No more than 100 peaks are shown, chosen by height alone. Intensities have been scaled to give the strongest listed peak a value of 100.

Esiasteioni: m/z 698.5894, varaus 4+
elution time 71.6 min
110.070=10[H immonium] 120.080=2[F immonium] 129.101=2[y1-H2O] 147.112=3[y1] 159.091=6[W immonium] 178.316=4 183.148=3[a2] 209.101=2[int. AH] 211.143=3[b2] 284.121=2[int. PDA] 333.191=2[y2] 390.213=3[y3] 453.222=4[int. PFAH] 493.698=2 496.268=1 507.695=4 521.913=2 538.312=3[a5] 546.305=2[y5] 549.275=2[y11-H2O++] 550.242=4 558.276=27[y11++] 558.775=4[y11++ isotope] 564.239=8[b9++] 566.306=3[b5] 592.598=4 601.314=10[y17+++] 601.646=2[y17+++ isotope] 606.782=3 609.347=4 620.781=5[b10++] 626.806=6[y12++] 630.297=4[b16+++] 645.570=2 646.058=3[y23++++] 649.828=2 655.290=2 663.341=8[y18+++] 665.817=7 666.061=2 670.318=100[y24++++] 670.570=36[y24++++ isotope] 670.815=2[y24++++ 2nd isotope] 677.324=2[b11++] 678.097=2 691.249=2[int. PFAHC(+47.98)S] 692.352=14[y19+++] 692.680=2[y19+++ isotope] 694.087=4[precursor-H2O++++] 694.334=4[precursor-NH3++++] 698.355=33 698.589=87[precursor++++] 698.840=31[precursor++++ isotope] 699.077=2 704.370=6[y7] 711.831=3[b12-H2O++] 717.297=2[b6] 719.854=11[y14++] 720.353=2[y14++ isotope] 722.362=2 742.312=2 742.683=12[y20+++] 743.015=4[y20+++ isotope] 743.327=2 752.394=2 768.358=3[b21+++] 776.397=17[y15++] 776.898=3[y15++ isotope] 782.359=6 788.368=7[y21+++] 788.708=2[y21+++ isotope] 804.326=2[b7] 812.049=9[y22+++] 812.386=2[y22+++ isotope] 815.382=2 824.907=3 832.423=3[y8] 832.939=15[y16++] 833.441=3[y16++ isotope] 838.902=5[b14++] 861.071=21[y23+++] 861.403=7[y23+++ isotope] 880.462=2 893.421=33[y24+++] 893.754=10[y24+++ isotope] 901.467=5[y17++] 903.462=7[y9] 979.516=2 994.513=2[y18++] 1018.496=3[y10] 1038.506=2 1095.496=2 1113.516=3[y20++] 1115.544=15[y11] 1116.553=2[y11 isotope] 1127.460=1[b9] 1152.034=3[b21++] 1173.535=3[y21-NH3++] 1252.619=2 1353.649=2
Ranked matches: {"IPFAHC(+47.98)SWHIISVHPDAQGTGVGWK": "fairly confident, 90%"}
Molecular formula: C127H183N35O35S | Monoisotopic mass: 2790.3337 Da | Mass error: -1.8 ppm | Intensity explained: 86% | Bonds covered: 22 of 24 | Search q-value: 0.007 | Order not fixed by the main ion series: S12-V13, G19-T20

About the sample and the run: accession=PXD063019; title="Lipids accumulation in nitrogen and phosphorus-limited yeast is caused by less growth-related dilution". Organisms in this study: Yarrowia lipolytica and Rhodotorula toruloides. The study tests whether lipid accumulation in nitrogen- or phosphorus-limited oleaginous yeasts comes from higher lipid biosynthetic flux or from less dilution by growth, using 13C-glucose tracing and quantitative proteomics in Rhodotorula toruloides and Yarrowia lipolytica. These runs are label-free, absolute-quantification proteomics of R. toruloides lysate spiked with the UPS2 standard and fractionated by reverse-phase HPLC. Experimental condition: strain: IFO0880; material: cells; method: label-free data-dependent acquisition, Orbitrap Fusion Lumos. Digestion: trypsin. Acquired with HCD fragmentation.